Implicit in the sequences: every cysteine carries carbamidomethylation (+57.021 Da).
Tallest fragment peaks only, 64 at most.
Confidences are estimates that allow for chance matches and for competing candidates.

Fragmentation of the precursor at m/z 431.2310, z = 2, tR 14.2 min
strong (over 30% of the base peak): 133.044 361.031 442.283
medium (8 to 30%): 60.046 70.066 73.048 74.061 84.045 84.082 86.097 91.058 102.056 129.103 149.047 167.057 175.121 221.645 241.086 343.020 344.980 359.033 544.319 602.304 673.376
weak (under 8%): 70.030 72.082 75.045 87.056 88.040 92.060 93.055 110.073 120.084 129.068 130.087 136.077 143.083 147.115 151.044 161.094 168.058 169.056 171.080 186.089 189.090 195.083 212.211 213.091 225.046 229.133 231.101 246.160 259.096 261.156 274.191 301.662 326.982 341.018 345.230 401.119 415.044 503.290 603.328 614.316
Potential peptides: {"TSELANAR": "low"}
Peak identities:
60.046 immonium S
74.061 a1
84.045 immonium E-18
86.097 immonium L/I
87.056 immonium N
102.056 immonium E
161.094 a2
171.080 b2-18
175.121 y1
189.090 b2
229.133 y2-17
246.160 y2
673.376 y6

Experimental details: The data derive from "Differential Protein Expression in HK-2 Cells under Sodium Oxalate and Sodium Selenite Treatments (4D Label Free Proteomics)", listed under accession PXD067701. The sample material stems from Homo sapiens. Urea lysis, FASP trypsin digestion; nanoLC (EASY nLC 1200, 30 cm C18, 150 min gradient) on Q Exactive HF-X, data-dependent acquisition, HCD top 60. Experimental condition: strain: HK-2; material: cells. Digestion enzyme: trypsin. These are HCD spectra.